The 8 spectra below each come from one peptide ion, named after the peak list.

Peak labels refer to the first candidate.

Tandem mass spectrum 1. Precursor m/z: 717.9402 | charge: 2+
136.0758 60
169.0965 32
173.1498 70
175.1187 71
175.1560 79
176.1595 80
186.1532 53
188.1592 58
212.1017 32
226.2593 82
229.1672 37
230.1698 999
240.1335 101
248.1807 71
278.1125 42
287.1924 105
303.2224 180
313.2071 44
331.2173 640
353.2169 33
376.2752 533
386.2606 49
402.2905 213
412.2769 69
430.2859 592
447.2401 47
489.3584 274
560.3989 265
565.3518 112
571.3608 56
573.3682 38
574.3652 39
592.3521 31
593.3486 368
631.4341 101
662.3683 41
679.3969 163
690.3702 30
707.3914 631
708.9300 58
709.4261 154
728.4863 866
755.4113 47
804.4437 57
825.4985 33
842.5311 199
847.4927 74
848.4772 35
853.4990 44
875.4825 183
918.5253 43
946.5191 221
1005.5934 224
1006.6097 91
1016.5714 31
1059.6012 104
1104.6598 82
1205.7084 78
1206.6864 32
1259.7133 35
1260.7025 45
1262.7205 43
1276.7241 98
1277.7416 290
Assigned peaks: 136.0758 -> immonium Y, 169.0965 -> int PA, 212.1017 -> int NP, 230.1698 -> intact tag, 240.1335 -> int PAA, 278.1125 -> int YN, 303.2224 -> a1, 331.2173 -> b1, 353.2169 -> int PAAL, 376.2752 -> y1, 402.2905 -> a2, 412.2769 -> b2-H2O, 430.2859 -> b2, 489.3584 -> y2, 560.3989 -> y3, 565.3518 -> a3, 593.3486 -> b3, 631.4341 -> y4, 679.3969 -> a4, 690.3702 -> b4-NH3, 707.3914 -> b4, 708.9300 -> prec-H2O^2+, 709.4261 -> prec-NH3^2+, 728.4863 -> y5, 804.4437 -> b5, 825.4985 -> y6-NH3, 842.5311 -> y6, 875.4825 -> b6, 918.5253 -> a7, 946.5191 -> b7, 1005.5934 -> y7, 1059.6012 -> b8, 1104.6598 -> y8
Potential peptides:
- [TMT6plex]-TVYNPAALK[TMT6plex] 99%
Observed mass: 1433.866 Da
Residues whose order the peaks leave open: none

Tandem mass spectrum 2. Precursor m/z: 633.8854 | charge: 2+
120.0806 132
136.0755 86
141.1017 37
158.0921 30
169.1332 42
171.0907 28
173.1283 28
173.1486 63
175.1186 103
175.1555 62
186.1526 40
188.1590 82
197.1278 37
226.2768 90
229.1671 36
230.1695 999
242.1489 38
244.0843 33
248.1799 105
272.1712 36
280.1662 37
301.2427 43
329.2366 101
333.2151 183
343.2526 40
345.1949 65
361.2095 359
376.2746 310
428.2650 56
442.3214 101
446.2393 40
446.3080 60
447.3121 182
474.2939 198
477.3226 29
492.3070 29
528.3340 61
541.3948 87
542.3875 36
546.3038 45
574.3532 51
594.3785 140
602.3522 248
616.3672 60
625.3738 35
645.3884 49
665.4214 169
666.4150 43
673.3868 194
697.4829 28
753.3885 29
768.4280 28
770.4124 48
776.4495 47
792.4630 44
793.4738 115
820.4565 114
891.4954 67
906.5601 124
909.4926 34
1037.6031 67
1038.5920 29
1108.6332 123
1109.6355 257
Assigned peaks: 120.0806 -> immonium F, 230.1695 -> intact tag, 242.1489 -> int LQ, 333.2151 -> y4^2+, 361.2095 -> b1, 376.2746 -> y1, 447.3121 -> y2, 474.2939 -> b2, 574.3532 -> a3, 594.3785 -> y3, 602.3522 -> b3, 625.3738 -> prec-NH3^2+, 665.4214 -> y4, 673.3868 -> b4, 776.4495 -> y5-NH3, 792.4630 -> a5, 793.4738 -> y5, 820.4565 -> b5, 891.4954 -> b6, 906.5601 -> y6
Potential peptides:
- [TMT6plex]-MLQAFAK[TMT6plex] 99%
Observed mass: 1265.756 Da
Residues whose order the peaks leave open: none

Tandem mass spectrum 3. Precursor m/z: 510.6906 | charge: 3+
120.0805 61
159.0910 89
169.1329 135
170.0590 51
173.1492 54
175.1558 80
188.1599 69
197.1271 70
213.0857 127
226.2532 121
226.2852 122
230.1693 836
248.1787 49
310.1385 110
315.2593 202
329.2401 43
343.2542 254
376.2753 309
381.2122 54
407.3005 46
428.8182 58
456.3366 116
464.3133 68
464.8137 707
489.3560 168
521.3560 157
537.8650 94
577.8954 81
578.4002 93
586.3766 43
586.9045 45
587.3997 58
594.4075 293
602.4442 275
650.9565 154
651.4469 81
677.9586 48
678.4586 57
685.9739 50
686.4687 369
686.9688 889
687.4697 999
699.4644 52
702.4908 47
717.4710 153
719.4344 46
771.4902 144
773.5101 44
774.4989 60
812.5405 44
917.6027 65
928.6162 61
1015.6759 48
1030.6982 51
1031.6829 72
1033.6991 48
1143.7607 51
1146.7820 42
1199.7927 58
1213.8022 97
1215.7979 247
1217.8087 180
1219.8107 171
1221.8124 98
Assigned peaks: 230.1693 -> intact tag, 315.2593 -> a1, 343.2542 -> b1, 376.2753 -> y1, 407.3005 -> b3^2+, 456.3366 -> b2, 464.8137 -> b4^2+, 489.3560 -> y2, 521.3560 -> b5^2+, 537.8650 -> y5^2+, 577.8954 -> b6^2+, 578.4002 -> b6^2+ isotope, 586.3766 -> int IK[TMT6plex]D, 594.4075 -> y6^2+, 602.4442 -> y3, 699.4644 -> y4-H2O, 717.4710 -> y4, 928.6162 -> b4
Potential peptides:
- [TMT6plex]-IIK[TMT6plex]DILK[TMT6plex] 98%
Observed mass: 1529.050 Da
Residues whose order the peaks leave open: none

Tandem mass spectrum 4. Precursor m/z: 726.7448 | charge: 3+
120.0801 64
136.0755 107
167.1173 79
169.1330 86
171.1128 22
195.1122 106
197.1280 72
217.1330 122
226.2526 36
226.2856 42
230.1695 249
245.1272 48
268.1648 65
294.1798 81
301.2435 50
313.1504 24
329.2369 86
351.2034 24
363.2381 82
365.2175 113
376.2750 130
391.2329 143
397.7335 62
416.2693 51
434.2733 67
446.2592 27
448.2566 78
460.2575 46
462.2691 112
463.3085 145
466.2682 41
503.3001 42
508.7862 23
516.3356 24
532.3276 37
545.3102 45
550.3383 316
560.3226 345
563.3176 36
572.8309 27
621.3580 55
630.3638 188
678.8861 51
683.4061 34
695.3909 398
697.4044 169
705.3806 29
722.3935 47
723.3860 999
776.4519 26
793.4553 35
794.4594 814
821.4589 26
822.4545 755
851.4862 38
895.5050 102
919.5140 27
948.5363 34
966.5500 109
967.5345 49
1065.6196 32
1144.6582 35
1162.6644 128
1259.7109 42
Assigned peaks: 120.0801 -> immonium F, 136.0755 -> immonium Y, 167.1173 -> int PP-CO, 169.1330 -> int VP-CO, 171.1128 -> int VA, 195.1122 -> int PP, 197.1280 -> int VP, 217.1330 -> int PF-CO, 230.1695 -> intact tag, 245.1272 -> int PF, 268.1648 -> int PVA, 294.1798 -> int VPP, 301.2435 -> a1, 329.2369 -> b1, 365.2175 -> int PPVA, 376.2750 -> y1, 391.2329 -> int VPPP, 397.7335 -> y5^2+, 416.2693 -> b2, 448.2566 -> y6^2+, 462.2691 -> int PPPVA, 463.3085 -> y2, 466.2682 -> int PPVAT, 503.3001 -> b3, 532.3276 -> y3-H2O, 550.3383 -> y3, 560.3226 -> b4, 563.3176 -> int PPPVAT, 572.8309 -> y9-H2O^2+, 621.3580 -> y10-H2O^2+, 630.3638 -> y10^2+, 678.8861 -> y11^2+, 695.3909 -> a5, 697.4044 -> y4, 705.3806 -> b5-H2O, 723.3860 -> b5, 776.4519 -> y5-H2O, 794.4594 -> y5, 822.4545 -> b6, 895.5050 -> y6, 919.5140 -> b7, 948.5363 -> y7-H2O, 966.5500 -> y7, 1065.6196 -> y8, 1144.6582 -> y9-H2O, 1162.6644 -> y9, 1259.7109 -> y10
Potential peptides:
- [TMT6plex]-VSSGYVPPPVATPFSSK[TMT6plex] 99%
Observed mass: 2177.213 Da
Residues whose order the peaks leave open: none

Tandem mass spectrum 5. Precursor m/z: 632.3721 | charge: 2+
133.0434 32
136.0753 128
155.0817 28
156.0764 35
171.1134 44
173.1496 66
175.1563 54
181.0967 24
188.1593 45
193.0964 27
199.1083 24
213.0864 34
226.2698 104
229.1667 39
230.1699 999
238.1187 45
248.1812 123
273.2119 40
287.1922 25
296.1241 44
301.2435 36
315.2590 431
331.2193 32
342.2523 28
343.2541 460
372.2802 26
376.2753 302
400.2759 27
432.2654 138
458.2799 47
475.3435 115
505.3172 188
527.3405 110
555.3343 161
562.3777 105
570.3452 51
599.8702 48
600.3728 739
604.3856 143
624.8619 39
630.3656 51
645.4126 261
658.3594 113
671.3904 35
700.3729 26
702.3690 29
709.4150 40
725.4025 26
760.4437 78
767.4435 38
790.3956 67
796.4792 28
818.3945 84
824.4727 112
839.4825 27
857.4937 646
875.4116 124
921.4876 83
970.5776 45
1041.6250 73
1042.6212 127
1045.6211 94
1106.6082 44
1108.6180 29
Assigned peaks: 230.1699 -> intact tag, 315.2590 -> a1, 343.2541 -> b1, 376.2753 -> y1, 475.3435 -> y2, 527.3405 -> a3, 555.3343 -> b3, 562.3777 -> y3, 600.3728 -> prec-CH4SO^2+, 645.4126 -> y4-CH4SO, 702.3690 -> b4, 709.4150 -> y4, 725.4025 -> b5-CH4SO, 760.4437 -> y5-CH4SO, 824.4727 -> b6-CH4SO, 857.4937 -> y6-CH4SO, 921.4876 -> y6
Potential peptides:
- [TMT6plex]-LPDM[Oxidation]SVK[TMT6plex] 98%
Observed mass: 1262.730 Da
Residues whose order the peaks leave open: P2-D3

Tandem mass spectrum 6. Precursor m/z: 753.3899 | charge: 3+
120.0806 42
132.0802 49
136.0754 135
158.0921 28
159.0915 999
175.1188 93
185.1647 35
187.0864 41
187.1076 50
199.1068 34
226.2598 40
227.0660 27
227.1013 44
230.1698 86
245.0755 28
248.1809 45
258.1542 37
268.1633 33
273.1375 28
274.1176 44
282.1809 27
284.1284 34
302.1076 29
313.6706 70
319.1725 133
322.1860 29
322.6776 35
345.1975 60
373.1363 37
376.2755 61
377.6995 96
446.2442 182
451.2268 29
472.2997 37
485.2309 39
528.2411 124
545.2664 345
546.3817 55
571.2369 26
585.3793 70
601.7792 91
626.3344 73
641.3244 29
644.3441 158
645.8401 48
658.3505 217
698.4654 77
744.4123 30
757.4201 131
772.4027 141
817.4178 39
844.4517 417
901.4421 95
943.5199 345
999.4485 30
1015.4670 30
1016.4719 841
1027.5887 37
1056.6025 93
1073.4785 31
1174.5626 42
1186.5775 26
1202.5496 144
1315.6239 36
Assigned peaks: 158.0921 -> y1-NH3, 159.0915 -> immonium W, 175.1188 -> y1, 187.1076 -> int VS, 199.1068 -> int TP, 227.0660 -> int ED-H2O, 227.1013 -> int PE, 230.1698 -> intact tag, 245.0755 -> int ED, 273.1375 -> y5^2+, 319.1725 -> y3, 345.1975 -> b1, 373.1363 -> int QED, 446.2442 -> b2, 528.2411 -> y5-NH3, 545.2664 -> y5, 571.2369 -> int PTQED, 626.3344 -> b4-H2O, 641.3244 -> y6-NH3, 644.3441 -> b4, 658.3505 -> y6, 744.4123 -> a5, 757.4201 -> y7, 772.4027 -> b5, 844.4517 -> y8, 901.4421 -> b6, 943.5199 -> y9, 999.4485 -> b7-NH3, 1016.4719 -> b7, 1056.6025 -> y10, 1174.5626 -> a8, 1202.5496 -> b8, 1315.6239 -> b9
Potential peptides:
- [TMT6plex]-DTPTQEDWLVSVLPEGSR 99%
Observed mass: 2257.148 Da
Residues whose order the peaks leave open: P3-T4, P14-E15, G16-S17

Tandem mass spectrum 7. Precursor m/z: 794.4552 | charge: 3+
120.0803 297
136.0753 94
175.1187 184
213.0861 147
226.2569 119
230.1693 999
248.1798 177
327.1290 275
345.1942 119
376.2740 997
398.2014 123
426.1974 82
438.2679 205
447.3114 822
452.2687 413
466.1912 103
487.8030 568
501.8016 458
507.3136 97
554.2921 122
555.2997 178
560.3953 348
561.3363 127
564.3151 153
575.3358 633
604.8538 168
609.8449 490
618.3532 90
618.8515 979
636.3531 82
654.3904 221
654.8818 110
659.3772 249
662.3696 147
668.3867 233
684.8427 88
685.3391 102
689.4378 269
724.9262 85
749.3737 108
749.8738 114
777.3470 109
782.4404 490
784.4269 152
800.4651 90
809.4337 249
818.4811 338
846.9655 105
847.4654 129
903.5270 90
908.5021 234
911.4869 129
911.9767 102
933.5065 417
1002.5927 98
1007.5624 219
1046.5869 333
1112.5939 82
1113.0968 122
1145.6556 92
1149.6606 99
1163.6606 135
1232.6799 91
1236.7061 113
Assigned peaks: 120.0803 -> immonium F, 230.1693 -> intact tag, 345.1942 -> b1, 376.2740 -> y1, 447.3114 -> y2, 452.2687 -> b4^2+, 501.8016 -> b5^2+, 560.3953 -> y3, 575.3358 -> b6^2+, 609.8449 -> b7-H2O^2+, 618.8515 -> b7^2+, 659.3772 -> b8-H2O^2+, 668.3867 -> b8^2+, 689.4378 -> y4, 724.9262 -> b9^2+, 782.4404 -> b10^2+, 800.4651 -> y5-H2O, 818.4811 -> y5, 846.9655 -> b11^2+, 847.4654 -> b11^2+ isotope, 903.5270 -> b4, 911.4869 -> b12^2+, 933.5065 -> y6, 1002.5927 -> b5, 1046.5869 -> y7, 1145.6556 -> y8, 1149.6606 -> b6, 1232.6799 -> y9, 1236.7061 -> b7
Potential peptides:
- [TMT6plex]-DK[TMT6plex]NSVFSVLDEEIAK[TMT6plex] 99%
Observed mass: 2380.344 Da
Residues whose order the peaks leave open: K2-S4

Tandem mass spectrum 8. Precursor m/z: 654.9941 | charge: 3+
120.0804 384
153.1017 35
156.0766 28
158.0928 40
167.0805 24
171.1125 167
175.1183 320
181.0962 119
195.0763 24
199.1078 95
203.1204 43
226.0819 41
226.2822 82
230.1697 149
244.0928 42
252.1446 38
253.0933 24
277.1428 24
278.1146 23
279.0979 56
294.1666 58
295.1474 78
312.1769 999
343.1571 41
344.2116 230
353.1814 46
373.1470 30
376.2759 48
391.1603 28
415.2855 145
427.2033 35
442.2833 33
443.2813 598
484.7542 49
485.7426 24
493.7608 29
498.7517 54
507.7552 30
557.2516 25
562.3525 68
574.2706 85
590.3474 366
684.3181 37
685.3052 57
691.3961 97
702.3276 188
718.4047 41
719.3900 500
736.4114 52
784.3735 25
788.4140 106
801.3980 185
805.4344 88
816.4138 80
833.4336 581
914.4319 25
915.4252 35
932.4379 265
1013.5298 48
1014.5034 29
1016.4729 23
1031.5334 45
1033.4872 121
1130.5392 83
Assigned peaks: 120.0804 -> immonium F, 158.0928 -> y1-NH3, 171.1125 -> int PT-CO, 175.1183 -> y1, 181.0962 -> int PT-H2O, 199.1078 -> int PT, 226.0819 -> int EN-H2O, 230.1697 -> intact tag, 244.0928 -> int EN, 253.0933 -> int DH, 294.1666 -> y2-H2O, 295.1474 -> y2-NH3, 312.1769 -> y2, 343.1571 -> y5-NH3^2+, 344.2116 -> b1, 373.1470 -> int FEN-H2O, 391.1603 -> int FEN, 415.2855 -> a2, 427.2033 -> y3, 443.2813 -> b2, 562.3525 -> a3, 574.2706 -> y4, 590.3474 -> b3, 684.3181 -> y5-H2O, 685.3052 -> y5-NH3, 691.3961 -> a4, 702.3276 -> y5, 719.3900 -> b4, 784.3735 -> y6-NH3, 801.3980 -> y6, 805.4344 -> a5, 816.4138 -> b5-NH3, 833.4336 -> b5, 914.4319 -> y7-H2O, 932.4379 -> y7, 1013.5298 -> b7-H2O, 1014.5034 -> b7-NH3, 1031.5334 -> b7, 1033.4872 -> y8, 1130.5392 -> y9
Potential peptides:
- [TMT6plex]-NVFENPTMVQFDHR 99%
Observed mass: 1961.960 Da
Residues whose order the peaks leave open: none

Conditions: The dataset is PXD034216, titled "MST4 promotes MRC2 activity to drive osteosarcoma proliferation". Organism(s): Homo sapiens. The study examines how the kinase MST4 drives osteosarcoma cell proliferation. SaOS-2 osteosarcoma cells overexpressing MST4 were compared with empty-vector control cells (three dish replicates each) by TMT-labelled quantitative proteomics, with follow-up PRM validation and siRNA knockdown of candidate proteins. The sample: strain: SaOS-2; material: osteosarcoma cells; tmt mix: MST4 overexpression and empty vector control, three replicates each. Proteolysis: trypsin. Fragmentation: HCD; instrument: Orbitrap Fusion.